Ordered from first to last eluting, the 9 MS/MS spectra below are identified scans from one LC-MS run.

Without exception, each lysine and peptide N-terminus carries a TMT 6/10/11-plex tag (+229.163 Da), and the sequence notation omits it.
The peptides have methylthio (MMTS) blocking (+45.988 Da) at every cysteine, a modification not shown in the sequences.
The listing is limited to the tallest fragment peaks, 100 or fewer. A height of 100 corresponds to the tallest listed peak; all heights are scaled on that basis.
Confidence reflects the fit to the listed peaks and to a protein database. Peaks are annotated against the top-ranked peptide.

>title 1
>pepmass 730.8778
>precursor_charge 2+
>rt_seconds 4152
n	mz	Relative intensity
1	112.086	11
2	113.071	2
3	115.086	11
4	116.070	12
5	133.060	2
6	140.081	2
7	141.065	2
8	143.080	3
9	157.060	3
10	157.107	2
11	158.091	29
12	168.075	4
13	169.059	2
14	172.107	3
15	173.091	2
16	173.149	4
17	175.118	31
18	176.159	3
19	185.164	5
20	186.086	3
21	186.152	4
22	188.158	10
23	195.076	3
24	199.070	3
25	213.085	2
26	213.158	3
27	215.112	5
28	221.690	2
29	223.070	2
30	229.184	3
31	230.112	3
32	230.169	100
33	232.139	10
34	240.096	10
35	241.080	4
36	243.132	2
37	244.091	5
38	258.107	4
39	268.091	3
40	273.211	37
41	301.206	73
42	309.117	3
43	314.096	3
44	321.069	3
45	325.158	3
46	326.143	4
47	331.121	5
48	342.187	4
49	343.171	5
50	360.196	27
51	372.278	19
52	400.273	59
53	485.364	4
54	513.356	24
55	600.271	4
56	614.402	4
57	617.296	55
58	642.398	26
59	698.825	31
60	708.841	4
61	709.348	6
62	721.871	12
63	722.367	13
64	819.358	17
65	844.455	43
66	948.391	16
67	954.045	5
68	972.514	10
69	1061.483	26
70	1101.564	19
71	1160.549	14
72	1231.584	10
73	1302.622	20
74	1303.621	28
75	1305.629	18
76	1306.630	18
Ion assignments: y1 +R (175.118) | y2 +G (232.139) | y3 +Q (360.196) | y5 +QE (617.296) | y7 +SD (819.358) | y8 +E (948.391) | y9 +I (1061.483) | y10 +V (1160.549) | b1 +A (301.206) | b2 +V (400.273) | b3 +I (513.356) | b4 +E (642.398) | b6 +SD (844.455) | b7 +Q (972.514) | b8 +E (1101.564) | y1-H2O (157.107) | y1-NH3 (158.091) | y2-NH3 (215.112) | y3-H2O (342.187) | y3-NH3 (343.171) | y5-NH3 (600.271) | a1 (273.211) | a2 (372.278) | a3 (485.364) | a4 (614.402) | precursor-H2O^2 (721.871) | precursor-NH3^2 (722.367) | internal-VI-CO (185.164) | internal-QG (186.086) | internal-VI (213.158) | internal-QE-CO (230.112) | internal-QE-H2O (240.096) | internal-IE (243.132) | internal-DQ (244.091) | internal-QE (258.107) | internal-SDQ (331.121) | R-NH3 immonium (112.086) | tag ion (230.169)
Putative peptide: AVIESDQEQGR (prob. 0.99)
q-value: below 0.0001; Source protein: Secernin-1 (Scrn1, Q6AY84); Protein positions: 356-366; Observed mass: 1459.741 Da

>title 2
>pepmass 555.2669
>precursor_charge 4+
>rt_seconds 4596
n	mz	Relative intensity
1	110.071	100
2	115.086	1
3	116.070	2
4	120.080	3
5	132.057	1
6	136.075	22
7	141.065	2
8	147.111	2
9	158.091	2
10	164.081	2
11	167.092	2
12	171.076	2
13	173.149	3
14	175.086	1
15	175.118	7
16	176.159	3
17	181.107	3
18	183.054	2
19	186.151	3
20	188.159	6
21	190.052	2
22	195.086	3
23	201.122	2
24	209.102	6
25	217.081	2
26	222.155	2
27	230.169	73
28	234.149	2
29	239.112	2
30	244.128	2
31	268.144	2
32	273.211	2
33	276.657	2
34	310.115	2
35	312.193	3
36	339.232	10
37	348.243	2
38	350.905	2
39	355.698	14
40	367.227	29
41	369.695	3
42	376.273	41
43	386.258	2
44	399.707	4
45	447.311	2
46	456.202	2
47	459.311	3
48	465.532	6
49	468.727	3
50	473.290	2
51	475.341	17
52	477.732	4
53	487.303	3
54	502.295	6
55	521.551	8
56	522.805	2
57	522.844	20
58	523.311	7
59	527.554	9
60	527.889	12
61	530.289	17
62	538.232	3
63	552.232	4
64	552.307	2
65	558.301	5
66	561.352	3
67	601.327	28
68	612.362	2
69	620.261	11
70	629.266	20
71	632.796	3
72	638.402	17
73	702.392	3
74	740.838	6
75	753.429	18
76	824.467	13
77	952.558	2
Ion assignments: y1 +K (376.273) | y2 +V (475.341) | y3 +Y (638.402) | y4 +D (753.429) | y5 +A (824.467) | y8^2 +PGH (558.301) | y9^2 +C (632.796) | y11^2 +TD (740.838) | b1 +H (367.227) | b2 +Y (530.289) | b3 +A (601.327) | b4^2 +H (369.695) | b6^2 +TD (477.732) | b7^2 +C (552.232) | b9^2 +PG (629.266) | b10^3 +H (465.532) | b12^3 +AD (527.554) | b6-H2O^2 (468.727) | b9-H2O^2 (620.261) | a1 (339.232) | a2 (502.295) | internal-GH-CO (167.092) | internal-AH-CO (181.107) | internal-GH (195.086) | internal-AH (209.102) | internal-TD (217.081) | internal-HT (239.112) | H immonium (110.071) | Y immonium (136.075) | tag ion (230.169) | b12^3+i (527.889)
Putative peptide: HYAHTDCPGHADYVK (prob. 0.99)
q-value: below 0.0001; Observed mass: 2217.038 Da

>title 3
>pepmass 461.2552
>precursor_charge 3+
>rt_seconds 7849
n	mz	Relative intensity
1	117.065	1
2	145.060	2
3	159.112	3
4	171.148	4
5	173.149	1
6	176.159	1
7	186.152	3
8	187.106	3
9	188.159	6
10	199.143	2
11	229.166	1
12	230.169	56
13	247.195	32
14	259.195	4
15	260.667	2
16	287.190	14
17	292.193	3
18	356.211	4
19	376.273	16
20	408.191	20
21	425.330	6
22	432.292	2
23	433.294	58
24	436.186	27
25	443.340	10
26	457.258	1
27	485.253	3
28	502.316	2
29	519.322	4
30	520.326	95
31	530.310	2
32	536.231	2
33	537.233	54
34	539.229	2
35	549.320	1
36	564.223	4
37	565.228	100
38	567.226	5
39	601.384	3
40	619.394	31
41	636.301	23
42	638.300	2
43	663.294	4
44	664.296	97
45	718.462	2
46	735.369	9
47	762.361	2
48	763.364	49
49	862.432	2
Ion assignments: y1 +K (376.273) | y2 +G (433.294) | y3 +S (520.326) | y3^2 (260.667) | y4 +V (619.394) | y5 +V (718.462) | b1 +G (287.190) | b2 +C (436.186) | b3 +E (565.228) | b4 +V (664.296) | b5 +V (763.364) | b6 +V (862.432) | y3-H2O (502.316) | y4-H2O (601.384) | a1 (259.195) | a2 (408.191) | a3 (537.233) | a4 (636.301) | a5 (735.369) | internal-SG-CO (117.065) | internal-SG (145.060) | internal-VS-CO (159.112) | internal-VV-CO (171.148) | internal-VS (187.106) | internal-VV (199.143) | tag ion (230.169)
Putative peptide: GCEVVVSGK (prob. 0.99)
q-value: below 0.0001; Observed mass: 1380.744 Da

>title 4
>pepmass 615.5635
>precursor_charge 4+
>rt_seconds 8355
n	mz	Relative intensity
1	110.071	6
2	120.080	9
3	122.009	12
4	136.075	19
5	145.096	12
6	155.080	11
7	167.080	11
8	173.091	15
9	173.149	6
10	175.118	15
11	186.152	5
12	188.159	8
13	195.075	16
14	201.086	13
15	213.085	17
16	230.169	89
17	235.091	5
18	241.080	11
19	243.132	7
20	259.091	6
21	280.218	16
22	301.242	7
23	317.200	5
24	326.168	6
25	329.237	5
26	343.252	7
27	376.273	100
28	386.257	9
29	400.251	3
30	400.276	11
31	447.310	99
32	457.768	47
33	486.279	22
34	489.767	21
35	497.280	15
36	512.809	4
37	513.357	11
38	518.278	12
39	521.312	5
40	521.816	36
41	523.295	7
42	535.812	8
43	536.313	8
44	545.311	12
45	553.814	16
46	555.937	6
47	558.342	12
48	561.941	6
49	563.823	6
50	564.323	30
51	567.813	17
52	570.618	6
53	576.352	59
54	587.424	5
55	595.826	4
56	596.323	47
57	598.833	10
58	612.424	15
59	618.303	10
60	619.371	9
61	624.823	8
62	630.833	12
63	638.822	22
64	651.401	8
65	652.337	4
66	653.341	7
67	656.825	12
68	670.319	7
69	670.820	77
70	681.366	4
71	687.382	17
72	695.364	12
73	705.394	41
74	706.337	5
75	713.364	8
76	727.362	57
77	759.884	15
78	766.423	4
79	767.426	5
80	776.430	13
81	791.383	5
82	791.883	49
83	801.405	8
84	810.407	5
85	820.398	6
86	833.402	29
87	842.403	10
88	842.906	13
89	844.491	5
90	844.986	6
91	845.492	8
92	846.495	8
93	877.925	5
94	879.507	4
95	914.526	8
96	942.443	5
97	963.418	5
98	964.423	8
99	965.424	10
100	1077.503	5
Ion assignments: y1 +K (376.273) | y2 +A (447.310) | y3 +E (576.352) | y4 +E (705.394) | y5 +A (776.430) | b1 +K (587.424) | b4^2 +M(+15.99)ED (489.767) | b5^2 +G (518.278) | b6^2 +V (567.813) | b7^2 +G (596.323) | b8^2 +C (670.820) | b9^2 +L (727.362) | b10^2 +E (791.883) | b11^2 +T (842.403) | b12^2 +A (877.925) | b13^2 +E (942.443) | y3-H2O (558.342) | y4-H2O (687.382) | b3-H2O (845.492) | b4-CH4SO (914.526) | b11-H2O^2 (833.402) | internal-TA-CO (145.096) | internal-TA-H2O (155.080) | internal-TA (173.091) | internal-AE (201.086) | internal-EE-H2O (241.080) | internal-LE (243.132) | internal-EE (259.091) | tag ion (230.169) | b11^2+i (842.906) | b3-H2O+i (846.495)
Putative peptide: KM(+15.99)EDGVGCLETAEEAK (prob. 0.99)
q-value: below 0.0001; Observed mass: 2458.225 Da

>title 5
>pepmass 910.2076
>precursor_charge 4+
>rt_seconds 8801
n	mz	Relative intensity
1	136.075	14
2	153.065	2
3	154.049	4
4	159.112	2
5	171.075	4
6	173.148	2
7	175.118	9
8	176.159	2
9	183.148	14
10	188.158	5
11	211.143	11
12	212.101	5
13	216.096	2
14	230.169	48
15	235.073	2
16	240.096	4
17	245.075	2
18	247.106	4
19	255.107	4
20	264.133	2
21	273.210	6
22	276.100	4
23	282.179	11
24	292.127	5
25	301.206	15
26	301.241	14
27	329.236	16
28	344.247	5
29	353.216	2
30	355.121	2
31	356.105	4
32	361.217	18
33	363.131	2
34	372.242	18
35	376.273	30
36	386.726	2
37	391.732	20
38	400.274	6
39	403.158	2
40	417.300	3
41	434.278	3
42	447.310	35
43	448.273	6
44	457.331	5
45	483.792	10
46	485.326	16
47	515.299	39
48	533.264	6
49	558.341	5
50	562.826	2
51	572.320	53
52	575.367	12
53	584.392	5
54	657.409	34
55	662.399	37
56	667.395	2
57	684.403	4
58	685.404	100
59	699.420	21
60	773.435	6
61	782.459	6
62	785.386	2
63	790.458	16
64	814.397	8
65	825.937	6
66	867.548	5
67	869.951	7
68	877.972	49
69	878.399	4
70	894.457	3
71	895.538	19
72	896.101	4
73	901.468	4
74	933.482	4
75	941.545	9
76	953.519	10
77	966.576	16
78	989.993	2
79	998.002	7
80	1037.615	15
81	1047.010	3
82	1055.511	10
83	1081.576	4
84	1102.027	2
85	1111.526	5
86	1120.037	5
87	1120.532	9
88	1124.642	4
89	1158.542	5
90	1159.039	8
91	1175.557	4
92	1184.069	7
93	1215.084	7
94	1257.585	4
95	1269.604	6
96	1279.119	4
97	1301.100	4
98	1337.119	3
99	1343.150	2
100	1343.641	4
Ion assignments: y1 +K (376.273) | y2 +A (447.310) | y3 +Q (575.367) | y4 +S (662.399) | y5 +Q (790.458) | y6 +Y (953.519) | y7 +Q (1081.576) | y12^2 (825.937) | y14^2 +QS (933.482) | y15^2 +E (998.002) | y16^2 +D (1055.511) | y17^2 +E (1120.037) | y18^2 +Q (1184.069) | y19^2 +M(+15.99) (1257.585) | y20^2 +S (1301.100) | b1 +V (329.236) | b2 +A (400.274) | b3 +D (515.299) | b4 +G (572.320) | b5 +L (685.404) | b6 +P (782.459) | b7 +L (895.538) | b8 +A (966.576) | b9 +A (1037.615) | b10 +S (1124.642) | b20^2 (1158.542) | b21^2 +L (1215.084) | b22^2 +Q (1279.119) | b23^2 +Q (1343.150) | y3-NH3 (558.341) | y5-NH3 (773.435) | y5-H2O^2 (386.726) | y16-NH3^2 (1047.010) | y17-NH3^2 (1111.526) | y18-NH3^2 (1175.557) | b5-H2O (667.395) | a1 (301.241) | a5 (657.409) | a7 (867.548) | internal-LP-CO (183.148) | internal-LP (211.143) | internal-QS (216.096) | internal-SM(+15.99) (235.073) | internal-ED (245.075) | internal-QY-CO (264.133) | internal-M(+15.99)Q (276.100) | internal-PLA (282.179) | internal-QY (292.127) | internal-PLAA (353.216) | internal-SM(+15.99)Q (363.131) | internal-LQQY (533.264) | Y immonium (136.075) | tag ion (230.169) | y17^2+i (1120.532) | b20^2+i (1159.039) | b23^2+i (1343.641)
Putative peptide: VADGLPLAASM(+15.99)QEDEQSGRDLQQYQSQAK (prob. 0.99)
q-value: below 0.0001; Source protein: Vesicle-trafficking protein SEC22b (Sec22b, O08547); Protein positions: 10-38; Observed mass: 3636.801 Da

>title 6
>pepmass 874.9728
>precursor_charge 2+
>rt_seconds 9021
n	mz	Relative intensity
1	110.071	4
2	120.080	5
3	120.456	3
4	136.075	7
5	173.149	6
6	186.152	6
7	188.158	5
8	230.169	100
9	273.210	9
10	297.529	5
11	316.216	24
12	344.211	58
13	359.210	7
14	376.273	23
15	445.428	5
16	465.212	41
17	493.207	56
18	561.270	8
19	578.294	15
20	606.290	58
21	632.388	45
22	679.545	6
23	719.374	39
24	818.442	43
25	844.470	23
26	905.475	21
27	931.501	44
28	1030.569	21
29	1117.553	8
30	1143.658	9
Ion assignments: y1 +K (376.273) | y5 (632.388) | y7 +PD (844.470) | y8 +S (931.501) | y9 +V (1030.569) | y10 +I (1143.658) | b1 +N (344.211) | b2 +C (493.207) | b3 +I (606.290) | b4 +I (719.374) | b5 +V (818.442) | b6 +S (905.475) | b8 +PD (1117.553) | a1 (316.216) | a2 (465.212) | a3 (578.294) | tag ion (230.169)
Putative peptide: NCIIVSPDAGGAK (prob. 0.99)
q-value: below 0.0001; Observed mass: 1747.931 Da

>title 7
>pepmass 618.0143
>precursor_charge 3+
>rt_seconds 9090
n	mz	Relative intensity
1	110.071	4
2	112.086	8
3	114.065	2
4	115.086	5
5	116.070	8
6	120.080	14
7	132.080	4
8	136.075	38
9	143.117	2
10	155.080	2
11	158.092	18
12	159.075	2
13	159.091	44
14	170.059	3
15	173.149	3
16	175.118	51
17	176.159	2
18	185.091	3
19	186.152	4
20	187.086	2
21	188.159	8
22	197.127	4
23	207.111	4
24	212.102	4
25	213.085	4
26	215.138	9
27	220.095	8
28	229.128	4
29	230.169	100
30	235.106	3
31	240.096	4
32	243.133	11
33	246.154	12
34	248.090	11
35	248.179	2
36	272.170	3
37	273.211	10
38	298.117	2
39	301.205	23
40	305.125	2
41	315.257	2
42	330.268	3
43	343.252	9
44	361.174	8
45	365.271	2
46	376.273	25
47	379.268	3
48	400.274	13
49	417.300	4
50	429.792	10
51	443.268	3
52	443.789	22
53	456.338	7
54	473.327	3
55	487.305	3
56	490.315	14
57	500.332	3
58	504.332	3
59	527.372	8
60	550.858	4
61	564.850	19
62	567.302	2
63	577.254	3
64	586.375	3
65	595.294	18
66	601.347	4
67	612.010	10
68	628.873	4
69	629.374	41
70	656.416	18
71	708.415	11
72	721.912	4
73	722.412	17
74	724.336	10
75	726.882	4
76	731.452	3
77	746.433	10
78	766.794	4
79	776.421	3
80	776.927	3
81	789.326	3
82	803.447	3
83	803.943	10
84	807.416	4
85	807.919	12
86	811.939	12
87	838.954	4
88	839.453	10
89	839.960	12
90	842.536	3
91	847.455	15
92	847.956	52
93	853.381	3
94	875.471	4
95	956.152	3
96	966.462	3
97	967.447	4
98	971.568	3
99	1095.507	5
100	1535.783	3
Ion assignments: y1 +R (175.118) | y2 +A (246.154) | y4 +WY (595.294) | y5 +E (724.336) | y6 +E (853.381) | y7 +L (966.462) | y8 +E (1095.507) | y9^2 +K (726.882) | y10^2 +V (776.421) | b1 +A (301.205) | b2 +V (400.274) | b3^2 +K (379.268) | b4^2 +E (443.789) | b5^2 +L (500.332) | b6^2 +E (564.850) | b7^2 +E (629.374) | b8^2 +W (722.412) | b9^2 +Y (803.943) | y1-NH3 (158.092) | y2-NH3 (229.128) | a1 (273.211) | precursor-H2O^3 (612.010) | internal-YA-CO (207.111) | internal-EL-CO (215.138) | internal-YA (235.106) | internal-EL (243.133) | internal-KE (487.305) | internal-VKE (586.375) | R-NH3 immonium (112.086) | Y immonium (136.075) | W immonium (159.091) | tag ion (230.169) | y10^2+i (776.927)
Putative peptide: AVKELEEWYAR (prob. 0.99)
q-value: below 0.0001; Source protein: Clathrin light chain A (Clta, P08081); Protein positions: 139-149; Observed mass: 1851.021 Da

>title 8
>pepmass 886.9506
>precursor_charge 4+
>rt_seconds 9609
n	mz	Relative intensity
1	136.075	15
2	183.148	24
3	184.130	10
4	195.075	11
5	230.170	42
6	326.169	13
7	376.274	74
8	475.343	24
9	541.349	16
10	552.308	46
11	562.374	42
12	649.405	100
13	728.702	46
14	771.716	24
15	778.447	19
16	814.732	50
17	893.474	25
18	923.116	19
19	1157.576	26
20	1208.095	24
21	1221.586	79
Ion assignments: y1 +K (376.274) | y2 +V (475.343) | y3 +S (562.374) | y4 +S (649.405) | y5 +E (778.447) | y6 +D (893.474) | y8^2 +PL (552.308) | b7^2 (541.349) | b16^3 (728.702) | b17^3 +E (771.716) | b18^2 +E (1221.586) | b18^3 (814.732) | b21^3 +PLD (923.116) | internal-PLD (326.169) | tag ion (230.170)
Putative peptide: RLLQIIDRDGEEEEEEEEPLDESSVK (prob. 0.90)
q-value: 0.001; Observed mass: 3543.773 Da

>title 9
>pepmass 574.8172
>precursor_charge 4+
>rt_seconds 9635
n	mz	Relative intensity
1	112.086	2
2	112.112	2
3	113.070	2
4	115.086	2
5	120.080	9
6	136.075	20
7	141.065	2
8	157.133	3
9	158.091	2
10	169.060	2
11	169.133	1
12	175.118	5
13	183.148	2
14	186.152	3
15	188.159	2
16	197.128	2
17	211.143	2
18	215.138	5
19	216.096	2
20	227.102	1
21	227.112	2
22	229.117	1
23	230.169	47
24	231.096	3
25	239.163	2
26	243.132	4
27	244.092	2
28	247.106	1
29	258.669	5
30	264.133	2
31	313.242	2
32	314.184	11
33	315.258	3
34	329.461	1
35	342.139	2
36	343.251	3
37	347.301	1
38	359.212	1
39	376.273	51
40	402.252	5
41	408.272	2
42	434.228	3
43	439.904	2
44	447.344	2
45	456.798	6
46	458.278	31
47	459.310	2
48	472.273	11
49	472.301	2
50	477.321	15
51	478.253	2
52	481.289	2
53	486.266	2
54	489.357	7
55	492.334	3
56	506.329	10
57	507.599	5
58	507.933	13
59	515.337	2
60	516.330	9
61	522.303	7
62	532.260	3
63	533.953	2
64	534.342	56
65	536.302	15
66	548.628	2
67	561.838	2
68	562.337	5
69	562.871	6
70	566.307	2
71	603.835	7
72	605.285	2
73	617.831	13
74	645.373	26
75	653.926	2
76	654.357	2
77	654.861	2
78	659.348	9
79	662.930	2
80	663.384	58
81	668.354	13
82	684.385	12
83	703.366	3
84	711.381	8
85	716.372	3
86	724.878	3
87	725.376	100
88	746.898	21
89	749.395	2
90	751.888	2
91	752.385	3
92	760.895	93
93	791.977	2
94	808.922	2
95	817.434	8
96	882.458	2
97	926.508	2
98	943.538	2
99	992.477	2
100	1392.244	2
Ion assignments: y1 +K (376.273) | y2 +T (477.321) | y2^2 (239.163) | y3 +G (534.342) | y4 +E (663.384) | b1 +I (343.251) | b2 +D (458.278) | b6 (943.538) | b6^2 (472.273) | b7^2 +Q (536.302) | b8^2 +Y (617.831) | b9^2 +T (668.354) | b10^2 +N (725.376) | b11^2 +A (760.895) | b12^2 +I (817.434) | y2-H2O (459.310) | y3-H2O (516.330) | y3-H2O^2 (258.669) | y4-H2O (645.373) | b4-NH3 (684.385) | b6-NH3 (926.508) | b9-H2O^2 (659.348) | b10-H2O^2 (716.372) | b11-H2O^2 (751.888) | b11-NH3^2 (752.385) | b12-NH3^2 (808.922) | a1 (315.258) | internal-LE-CO (215.138) | internal-TN (216.096) | internal-LE (243.132) | internal-SRLE (486.266) | R-NH3 immonium (112.086) | Y immonium (136.075) | tag ion (230.169)
Putative peptide: IDSRLEQYTNAIEGTK (prob. 0.99)
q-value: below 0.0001; Observed mass: 2295.240 Da

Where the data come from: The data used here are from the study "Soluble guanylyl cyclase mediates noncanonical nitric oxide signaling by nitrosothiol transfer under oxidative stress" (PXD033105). Species listed for the study: Mus musculus and Rattus norvegicus. The digestion used trypsin. Run on Q Exactive HF.